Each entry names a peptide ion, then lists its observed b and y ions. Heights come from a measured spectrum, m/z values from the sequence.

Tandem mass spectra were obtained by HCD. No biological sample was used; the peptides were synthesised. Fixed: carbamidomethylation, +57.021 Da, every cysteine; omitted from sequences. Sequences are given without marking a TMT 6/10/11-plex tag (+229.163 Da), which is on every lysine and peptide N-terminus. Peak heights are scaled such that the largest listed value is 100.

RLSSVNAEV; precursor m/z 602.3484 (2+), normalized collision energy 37
1. 118.086 8 y1
2. 247.129 3 y2
3. 337.213 7 b4++
4. 386.271 5 b1
5. 386.748 9 b5++
6. 443.769 100 b6++
7. 479.288 50 b7++
8. 543.809 84 b8++
9. 586.387 2 b3
10. 673.419 4 b4
11. 772.488 9 b5
12. 886.531 24 b6
13. 957.568 11 b7
14. 1086.610 7 b8

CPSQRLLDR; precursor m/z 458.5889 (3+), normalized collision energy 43
1. 175.119 100 y1
2. 290.146 8 y2
3. 336.711 3 y5++
4. 390.201 76 b1
5. 403.230 16 y3
6. 429.726 19 b5++
7. 444.257 1 y7++
8. 486.268 5 b6++
9. 487.254 1 b2
10. 492.783 16 y8++
11. 516.314 21 y4
12. 542.810 3 b7++
13. 574.286 12 b3
14. 600.324 8 b8++
15. 702.344 4 b4
16. 971.529 1 b6

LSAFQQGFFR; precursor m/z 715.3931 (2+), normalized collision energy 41
1. 175.119 80 y1
2. 322.187 15 y2
3. 343.254 54 b1
4. 430.286 50 b2
5. 469.256 6 y3
6. 501.323 100 b3
7. 526.277 18 y4
8. 648.392 67 b4
9. 654.336 13 y5
10. 776.450 45 b5
11. 782.394 12 y6
12. 904.509 19 b6
13. 929.463 15 y7
14. 961.530 30 b7
15. 1000.500 13 y8
16. 1087.532 56 y9
17. 1108.599 6 b8

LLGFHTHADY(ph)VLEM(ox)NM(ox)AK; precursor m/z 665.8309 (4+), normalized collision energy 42
1. 343.254 19 b1
2. 376.276 97 y1
3. 399.247 8 b5++
4. 407.891 6 b9+++
5. 447.313 93 y2
6. 449.771 9 b6++
7. 456.338 10 b2
8. 488.901 11 b10+++
9. 513.360 17 b3
10. 518.300 21 b7++
11. 553.819 24 b8++
12. 594.348 9 y3
13. 611.333 78 b9++
14. 660.428 25 b4
15. 708.391 6 y4
16. 732.847 100 b10++
17. 782.382 32 b11++
18. 797.487 15 b5
19. 838.924 10 b12++
20. 898.535 11 b6
21. 903.445 10 b13++

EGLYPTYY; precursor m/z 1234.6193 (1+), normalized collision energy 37
1. 345.145 7 y2
2. 359.213 24 b1
3. 416.234 81 b2
4. 529.318 100 b3
5. 543.245 3 y4
6. 692.382 31 b4
7. 789.434 2 b5
8. 890.482 3 b6

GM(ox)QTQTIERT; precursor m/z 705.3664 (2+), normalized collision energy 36
1. 120.066 4 y1
2. 276.167 100 y2
3. 287.192 46 b1
4. 405.209 16 y3
5. 434.227 14 b2
6. 518.293 24 y4
7. 562.286 17 b3
8. 619.341 17 y5
9. 645.837 43 b9++
10. 663.333 16 b4
11. 747.400 54 y6
12. 791.392 23 b5
13. 848.447 34 y7
14. 892.440 34 b6
15. 976.506 36 y8
16. 1005.524 16 b7
17. 1134.566 16 b8

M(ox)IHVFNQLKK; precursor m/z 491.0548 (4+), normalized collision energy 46
1. 314.178 39 b3++
2. 363.712 5 b4++
3. 367.270 19 y2++
4. 376.276 71 y1
5. 377.206 100 b1
6. 423.812 22 y3++
7. 487.842 15 y4++
8. 490.290 64 b2
9. 491.310 48 y8+++
10. 544.863 45 y5++
11. 618.397 42 y6++
12. 627.349 27 b3
13. 667.932 7 y7++
14. 733.534 7 y2
15. 846.618 4 y3

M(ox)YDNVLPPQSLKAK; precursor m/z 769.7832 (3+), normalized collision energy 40
1. 376.276 28 y1
2. 377.206 11 b1
3. 402.789 5 y3++
4. 447.313 29 y2
5. 459.331 5 y4++
6. 502.847 10 y5++
7. 540.269 3 b2
8. 566.876 5 y6++
9. 615.403 50 y7++
10. 655.296 13 b3
11. 663.929 100 y8++
12. 720.471 5 y9++
13. 769.339 38 b4
14. 804.571 19 y3
15. 827.027 1 y11++
16. 868.407 25 b5
17. 917.655 7 y4
18. 981.491 10 b6
19. 1004.687 22 y5
20. 1132.745 9 y6
21. 1229.798 38 y7
22. 1326.851 51 y8
23. 1439.935 4 y9

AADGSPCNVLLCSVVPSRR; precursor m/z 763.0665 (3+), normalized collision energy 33
1. 175.119 51 y1
2. 258.156 23 y4++
3. 301.207 21 b1
4. 307.690 6 y5++
5. 357.224 3 y6++
6. 372.244 10 b2
7. 400.741 10 y7++
8. 480.756 11 y8++
9. 487.271 55 b3
10. 515.305 28 y4
11. 544.293 8 b4
12. 593.840 11 y10++
13. 614.373 10 y5
14. 631.325 100 b5
15. 643.374 6 y11++
16. 700.396 8 y12++
17. 713.442 6 y6
18. 800.474 12 y7
19. 828.937 12 y14++
20. 888.408 15 b7
21. 900.964 68 y16++
22. 958.477 8 y17++
23. 960.504 19 y8
24. 993.996 15 y18++
25. 1002.451 29 b8
26. 1057.040 16 b18++
27. 1073.588 10 y9
28. 1101.520 18 b9
29. 1186.672 5 y10
30. 1214.604 11 b10
31. 1327.688 5 b11

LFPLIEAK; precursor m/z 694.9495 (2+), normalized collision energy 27
1. 343.254 60 b1
2. 376.276 10 y1
3. 447.313 24 y2
4. 450.292 5 y6++
5. 490.323 100 b2
6. 523.826 14 y7++
7. 576.355 18 y3
8. 689.440 10 y4
9. 700.460 8 b4
10. 802.524 3 y5
11. 813.544 9 b5
12. 899.576 75 y6
13. 942.586 10 b6
14. 1013.623 3 b7
15. 1046.645 28 y7